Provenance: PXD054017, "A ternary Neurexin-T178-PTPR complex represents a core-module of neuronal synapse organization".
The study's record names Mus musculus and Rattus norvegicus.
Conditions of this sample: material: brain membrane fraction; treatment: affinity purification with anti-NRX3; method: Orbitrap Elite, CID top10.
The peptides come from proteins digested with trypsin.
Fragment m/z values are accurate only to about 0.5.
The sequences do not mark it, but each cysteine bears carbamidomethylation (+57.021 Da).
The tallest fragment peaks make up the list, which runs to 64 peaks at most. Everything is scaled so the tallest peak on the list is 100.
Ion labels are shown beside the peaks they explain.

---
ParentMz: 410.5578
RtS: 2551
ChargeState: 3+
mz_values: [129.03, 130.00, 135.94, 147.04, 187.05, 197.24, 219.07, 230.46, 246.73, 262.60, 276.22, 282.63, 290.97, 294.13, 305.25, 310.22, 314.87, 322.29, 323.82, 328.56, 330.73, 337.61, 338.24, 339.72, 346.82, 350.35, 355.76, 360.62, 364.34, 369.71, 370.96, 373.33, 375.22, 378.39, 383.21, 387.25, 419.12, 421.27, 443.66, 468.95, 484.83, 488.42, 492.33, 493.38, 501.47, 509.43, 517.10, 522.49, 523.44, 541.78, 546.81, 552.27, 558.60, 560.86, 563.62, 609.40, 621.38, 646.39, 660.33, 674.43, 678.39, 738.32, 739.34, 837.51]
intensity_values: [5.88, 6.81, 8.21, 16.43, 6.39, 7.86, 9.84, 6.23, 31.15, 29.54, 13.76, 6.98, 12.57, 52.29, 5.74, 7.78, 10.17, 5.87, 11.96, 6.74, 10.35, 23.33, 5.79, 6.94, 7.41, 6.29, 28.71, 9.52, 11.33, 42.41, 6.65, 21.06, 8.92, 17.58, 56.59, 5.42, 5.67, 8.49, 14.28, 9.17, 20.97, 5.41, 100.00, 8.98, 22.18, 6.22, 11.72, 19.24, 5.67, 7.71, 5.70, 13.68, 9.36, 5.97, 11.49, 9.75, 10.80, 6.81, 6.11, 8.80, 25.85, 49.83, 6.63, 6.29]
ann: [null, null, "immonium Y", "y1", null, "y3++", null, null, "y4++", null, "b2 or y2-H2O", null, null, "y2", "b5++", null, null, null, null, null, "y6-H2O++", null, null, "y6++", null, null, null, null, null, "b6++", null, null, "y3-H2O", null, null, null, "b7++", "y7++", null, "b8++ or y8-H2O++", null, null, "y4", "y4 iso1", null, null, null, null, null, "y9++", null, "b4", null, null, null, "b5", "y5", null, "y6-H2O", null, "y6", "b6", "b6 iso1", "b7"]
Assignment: M(ox)KIYGEVVFK
Probability: 0.99
Mods: oxidation on M1 | Chemical formula: C58H92N12O15S | Precursor mass error: -0.8 ppm | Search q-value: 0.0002 | Measured neutral mass: 1228.652 Da | Residues whose order the peaks leave open: K2-I3